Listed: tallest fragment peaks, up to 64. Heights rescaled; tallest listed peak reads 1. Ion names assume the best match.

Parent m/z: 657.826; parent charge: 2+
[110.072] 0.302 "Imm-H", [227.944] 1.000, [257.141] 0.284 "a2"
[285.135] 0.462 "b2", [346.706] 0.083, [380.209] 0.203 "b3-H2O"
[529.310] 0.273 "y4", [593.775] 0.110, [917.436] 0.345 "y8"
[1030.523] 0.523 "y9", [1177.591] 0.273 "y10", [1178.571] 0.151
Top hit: HFLSGDEPREK
Conf.: probable
Chemical formula: C57H87N17O19
Theoretical neutral mass: 1313.6364 Da
Bonds covered: 4 of 10
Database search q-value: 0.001
Neutral mass: 1313.637 Da
Order taken from the database: S4-E7, P8-K11

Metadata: Species listed for the study: Mus musculus and Heterocephalus glaber. Conditions of this sample: extract: in-gel tryptic digest. Protein digestion was performed with trypsin. The fragmentation method was HCD, and the measurements were made on Orbitrap Exploris 480.